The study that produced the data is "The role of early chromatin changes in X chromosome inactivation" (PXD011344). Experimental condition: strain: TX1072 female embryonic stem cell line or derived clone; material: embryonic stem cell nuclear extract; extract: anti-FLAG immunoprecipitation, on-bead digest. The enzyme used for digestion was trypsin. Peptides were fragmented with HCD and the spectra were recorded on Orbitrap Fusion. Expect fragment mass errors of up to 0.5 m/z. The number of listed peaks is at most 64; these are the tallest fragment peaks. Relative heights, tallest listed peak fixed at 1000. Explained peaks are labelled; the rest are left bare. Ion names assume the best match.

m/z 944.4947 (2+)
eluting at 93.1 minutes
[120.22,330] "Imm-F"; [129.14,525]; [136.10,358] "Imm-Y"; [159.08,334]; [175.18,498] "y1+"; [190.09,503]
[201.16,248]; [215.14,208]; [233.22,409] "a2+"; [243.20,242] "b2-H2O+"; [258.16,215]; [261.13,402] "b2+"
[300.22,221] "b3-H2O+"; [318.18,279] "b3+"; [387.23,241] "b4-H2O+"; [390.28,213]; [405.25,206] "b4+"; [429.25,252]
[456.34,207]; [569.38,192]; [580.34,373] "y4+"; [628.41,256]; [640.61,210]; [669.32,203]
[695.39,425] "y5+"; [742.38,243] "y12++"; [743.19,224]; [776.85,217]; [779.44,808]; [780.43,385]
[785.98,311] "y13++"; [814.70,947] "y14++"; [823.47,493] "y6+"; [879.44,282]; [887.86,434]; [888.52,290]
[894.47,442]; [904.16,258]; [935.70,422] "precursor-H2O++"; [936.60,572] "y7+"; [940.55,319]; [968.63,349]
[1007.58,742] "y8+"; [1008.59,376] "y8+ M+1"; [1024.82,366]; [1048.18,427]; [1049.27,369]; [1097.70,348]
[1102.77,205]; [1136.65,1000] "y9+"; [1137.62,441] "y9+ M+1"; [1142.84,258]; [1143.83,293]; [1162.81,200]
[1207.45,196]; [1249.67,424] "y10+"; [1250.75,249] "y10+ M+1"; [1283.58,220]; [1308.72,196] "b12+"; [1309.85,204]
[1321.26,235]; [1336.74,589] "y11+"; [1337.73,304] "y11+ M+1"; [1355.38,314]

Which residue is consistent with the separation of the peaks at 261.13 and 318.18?
The gap amounts to 57.05; the matching residue is glycine (G) at residue mass 57.02.

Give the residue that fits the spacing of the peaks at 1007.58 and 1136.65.
They sit 129.07 apart, and that matches glutamate (E) (residue mass 129.04).

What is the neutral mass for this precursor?
1886.975 Da [(m/z − 1.00728) × 2].

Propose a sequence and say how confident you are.
LFGSFSLEALKDLYER (99%)

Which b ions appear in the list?
b2, b3, b4 and b12.

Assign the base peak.
The m/z 1136.65 peak is y9+, meaning the last 9 residues (EALKDLYER), charge 1+.

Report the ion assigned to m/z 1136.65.
m/z 1136.65 represents y9+, namely the last 9 residues (EALKDLYER), charge 1+.